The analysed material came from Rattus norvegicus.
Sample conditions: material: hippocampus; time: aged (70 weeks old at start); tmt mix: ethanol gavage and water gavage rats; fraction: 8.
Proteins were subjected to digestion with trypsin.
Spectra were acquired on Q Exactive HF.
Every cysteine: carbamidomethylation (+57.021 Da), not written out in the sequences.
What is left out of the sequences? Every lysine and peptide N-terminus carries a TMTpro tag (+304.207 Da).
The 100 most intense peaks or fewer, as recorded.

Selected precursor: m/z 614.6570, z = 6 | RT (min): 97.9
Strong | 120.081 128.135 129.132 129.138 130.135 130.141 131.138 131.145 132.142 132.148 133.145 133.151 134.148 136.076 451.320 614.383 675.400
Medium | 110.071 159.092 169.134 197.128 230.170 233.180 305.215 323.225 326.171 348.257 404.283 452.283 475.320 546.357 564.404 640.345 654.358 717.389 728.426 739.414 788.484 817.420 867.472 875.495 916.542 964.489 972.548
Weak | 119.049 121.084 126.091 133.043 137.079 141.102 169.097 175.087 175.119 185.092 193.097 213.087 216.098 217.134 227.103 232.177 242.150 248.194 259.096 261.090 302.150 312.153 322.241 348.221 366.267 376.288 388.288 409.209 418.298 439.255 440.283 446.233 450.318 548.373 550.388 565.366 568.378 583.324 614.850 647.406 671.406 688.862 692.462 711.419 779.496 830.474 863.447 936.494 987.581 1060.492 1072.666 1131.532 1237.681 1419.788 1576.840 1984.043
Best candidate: VAAELQAGTCYINNYNVSPVELPFGGYK - highly likely, 90%
Precursor mass error: -0.4 ppm
Explained intensity: 64%
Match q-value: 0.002
Precursor neutral mass: 3681.898 Da
Stretches of unproven order: G8-L22, G26-Y27
Peaks accounted for:
451.320  y1
671.406  y3
728.426  y4
875.495  y5
972.548  y6
404.283  b1
475.320  b2
546.357  b3
675.400  b4
788.484  b5
916.542  b6
987.581  b7
376.288  a1
647.406  a4
169.134  internal-PV-CO
185.092  internal-SP
197.128  internal-PV
242.150  internal-LQ
302.150  internal-PFG
326.171  internal-PVE
439.255  internal-PVEL
120.081  immonium F
133.043  immonium C(cam)
136.076  immonium Y
305.215  cleaved tag
128.135  reporter ion
129.132  reporter ion
129.138  reporter ion
130.135  reporter ion
130.141  reporter ion
131.138  reporter ion
131.145  reporter ion
132.142  reporter ion
132.148  reporter ion
133.145  reporter ion
133.151  reporter ion
134.148  reporter ion
121.084  immonium F 13C
137.079  immonium Y 13C